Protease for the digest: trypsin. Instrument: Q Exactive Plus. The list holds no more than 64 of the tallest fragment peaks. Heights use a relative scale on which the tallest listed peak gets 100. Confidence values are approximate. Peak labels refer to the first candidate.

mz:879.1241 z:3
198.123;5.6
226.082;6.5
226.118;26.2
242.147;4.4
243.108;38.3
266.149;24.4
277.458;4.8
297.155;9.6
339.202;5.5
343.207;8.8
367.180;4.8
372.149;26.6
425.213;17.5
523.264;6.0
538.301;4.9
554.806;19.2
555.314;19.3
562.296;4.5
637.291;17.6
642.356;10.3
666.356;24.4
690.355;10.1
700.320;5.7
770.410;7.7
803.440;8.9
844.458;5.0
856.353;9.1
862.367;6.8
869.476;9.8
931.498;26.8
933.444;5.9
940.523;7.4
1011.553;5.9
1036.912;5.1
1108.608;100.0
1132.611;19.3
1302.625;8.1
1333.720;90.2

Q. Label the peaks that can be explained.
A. 343.207 -> y3+ +PAR, 642.356 -> y6+ +GLE, 770.410 -> y7+ +Q, 869.476 -> y8+ +V, 940.523 -> y9+ +A, 1011.553 -> y10+ +A, 1108.608 -> y11+ +P, 554.806 -> y11++, 1333.720 -> y13+ +PQ, 1132.611 -> y22++, 243.108 -> b2+ +NQ, 372.149 -> b3+ +E, 637.291 -> b6+ +PPA, 933.444 -> b9+ +PAQ, 1302.625 -> b12+ +QLQ, 226.082 -> b2-NH3+, 198.123 -> int QP-CO, 226.118 -> int QP, 242.147 -> int QL, 266.149 -> int PPA, 297.155 -> int PAQ, 339.202 -> int LQP, 425.213 -> int PAQQ, 562.296 -> int PPAPAQ, 666.356 -> int PAQQLQ

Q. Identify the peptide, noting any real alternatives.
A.
* NQEPPAPAQQLQPQPAAVQGLEPAR, probability 0.99

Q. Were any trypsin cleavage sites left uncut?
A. None were missed.

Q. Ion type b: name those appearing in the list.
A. b2, b3, b6, b9 and b12.

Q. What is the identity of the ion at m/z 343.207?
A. The peak at m/z 343.207 comes from y3+, that is, the last 3 residues (PAR), charge 1+.

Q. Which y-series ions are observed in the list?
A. y3, y6, y7, y8, y9, y10, y11, y13 and y22.